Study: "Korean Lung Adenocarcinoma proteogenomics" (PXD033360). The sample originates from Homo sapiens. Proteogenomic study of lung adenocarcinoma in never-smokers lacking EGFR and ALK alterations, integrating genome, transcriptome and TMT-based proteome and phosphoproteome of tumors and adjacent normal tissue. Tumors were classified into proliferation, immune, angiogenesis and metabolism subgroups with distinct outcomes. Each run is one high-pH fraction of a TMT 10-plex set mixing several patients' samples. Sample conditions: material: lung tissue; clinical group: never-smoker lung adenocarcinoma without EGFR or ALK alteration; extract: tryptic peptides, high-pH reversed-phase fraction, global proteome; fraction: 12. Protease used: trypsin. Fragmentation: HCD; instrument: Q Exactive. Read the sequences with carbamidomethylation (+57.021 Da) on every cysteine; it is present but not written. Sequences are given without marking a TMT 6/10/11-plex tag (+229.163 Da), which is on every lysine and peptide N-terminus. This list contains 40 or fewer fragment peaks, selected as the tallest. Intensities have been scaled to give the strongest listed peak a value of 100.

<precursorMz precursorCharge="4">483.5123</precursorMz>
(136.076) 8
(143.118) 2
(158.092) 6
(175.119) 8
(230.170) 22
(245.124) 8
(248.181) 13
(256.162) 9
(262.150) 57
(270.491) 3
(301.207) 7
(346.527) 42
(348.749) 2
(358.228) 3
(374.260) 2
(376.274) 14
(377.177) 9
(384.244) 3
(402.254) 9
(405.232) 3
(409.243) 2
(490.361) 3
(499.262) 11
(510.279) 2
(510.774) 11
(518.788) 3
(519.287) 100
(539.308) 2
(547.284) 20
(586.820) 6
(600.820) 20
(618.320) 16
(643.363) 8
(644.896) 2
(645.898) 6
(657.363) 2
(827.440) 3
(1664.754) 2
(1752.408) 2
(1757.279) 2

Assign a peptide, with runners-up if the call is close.
ATHGGRIDYIAGLDSR
Match confidence: 0.99

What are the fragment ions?
136.076 immonium Y | 158.092 y1-NH3 | 175.119 y1 | 230.170 cleaved tag | 245.124 y2-NH3 | 262.150 y2 | 270.491 b6+++ | 301.207 b1 | 346.527 b8+++ | 374.260 a2 | 377.177 y3 | 384.244 b2-H2O | 402.254 b2 | 405.232 b6++ | 510.279 b8-H2O++ | 510.774 b8-NH3++ | 519.287 b8++ | 539.308 b3 | 547.284 y5 | 600.820 b9++ | 618.320 y6 | 657.363 b10++

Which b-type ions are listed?
b1, b2, b3, b6, b8, b9 and b10.

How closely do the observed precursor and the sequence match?
The theoretical m/z is 483.5129, which gives an error of -1.2 ppm.

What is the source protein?
Adenine phosphoribosyltransferase (APRT, P07741), residues 52 to 67.

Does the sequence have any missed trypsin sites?
n = 1; after R6.